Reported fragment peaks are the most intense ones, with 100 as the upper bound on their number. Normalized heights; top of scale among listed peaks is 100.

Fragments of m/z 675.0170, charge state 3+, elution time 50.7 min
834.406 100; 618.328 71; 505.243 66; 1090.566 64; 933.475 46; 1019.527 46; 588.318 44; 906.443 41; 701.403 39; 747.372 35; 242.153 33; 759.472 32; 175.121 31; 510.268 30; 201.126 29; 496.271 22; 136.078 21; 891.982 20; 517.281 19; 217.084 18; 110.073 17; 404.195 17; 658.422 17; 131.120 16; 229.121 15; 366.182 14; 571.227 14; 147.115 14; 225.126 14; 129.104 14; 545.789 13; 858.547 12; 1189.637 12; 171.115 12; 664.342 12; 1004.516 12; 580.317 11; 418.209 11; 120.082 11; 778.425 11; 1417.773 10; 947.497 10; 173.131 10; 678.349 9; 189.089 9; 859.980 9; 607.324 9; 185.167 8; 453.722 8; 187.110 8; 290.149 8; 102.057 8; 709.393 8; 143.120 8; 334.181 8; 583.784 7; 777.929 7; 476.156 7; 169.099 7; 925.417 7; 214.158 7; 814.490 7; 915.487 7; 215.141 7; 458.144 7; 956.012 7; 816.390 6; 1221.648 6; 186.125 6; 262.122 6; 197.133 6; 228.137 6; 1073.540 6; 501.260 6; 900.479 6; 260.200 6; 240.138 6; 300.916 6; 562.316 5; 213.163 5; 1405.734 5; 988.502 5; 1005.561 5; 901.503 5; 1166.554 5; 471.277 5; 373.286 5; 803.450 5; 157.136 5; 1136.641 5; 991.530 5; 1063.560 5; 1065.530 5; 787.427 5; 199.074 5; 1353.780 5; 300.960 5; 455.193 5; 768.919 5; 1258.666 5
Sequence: DLLTHPDNLAVSEITNDR
Assignment confidence: near certain
Modified residues: none | Chemical formula: C85H139N25O32 | Calculated mass: 2022.0018 Da | Mass error: +13.5 ppm | Share of listed intensity explained: 55% | Backbone bonds with an ion: 12 of 17 | Source protein: Magnesium transporter MgtE (mgtE, A0A9Q3SX42) | Residues: 193-210 | Taxon: Leuconostoc gasicomitatum | Residues the ladder does not order: D1-L2, L3-H5, P6-N8
Fragment annotation: 102.057 is immonium E | 110.073 is immonium H | 143.120 is internal AV-CO | 169.099 is internal VS-H2O | 171.115 is internal AV | 175.121 is y1 | 187.110 is internal VS | 189.089 is internal SE-CO | 197.133 is internal LT-H2O | 199.074 is internal SE-H2O | 201.126 is a2 | 215.141 is internal LT | 217.084 is internal SE | 228.137 is internal NL | 229.121 is b2 | 290.149 is y2 | 404.195 is y3 | 453.722 is b8++ | 501.260 is b9-H2O++ | 505.243 is y4 | 510.268 is b9++ | 545.789 is b10++ | 580.317 is b5 | 607.324 is y11-H2O++ | 618.328 is y5 | 747.372 is y6 | 816.390 is y7-H2O | 834.406 is y7 | 906.443 is b8 | 933.475 is y8 | 991.530 is a9 | 1004.516 is y9 | 1019.527 is b9 | 1073.540 is b10-NH3 | 1090.566 is b10 | 1189.637 is b11 | 1258.666 is b12-H2O

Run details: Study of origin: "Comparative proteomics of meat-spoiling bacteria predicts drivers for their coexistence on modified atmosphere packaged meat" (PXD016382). Recorded for this sample: material: bacterial cells; medium: meat simulation medium; time: exponential growth phase. The enzyme used for digestion was trypsin. Instrument used: Q Exactive HF-X. Fragmentation used: HCD.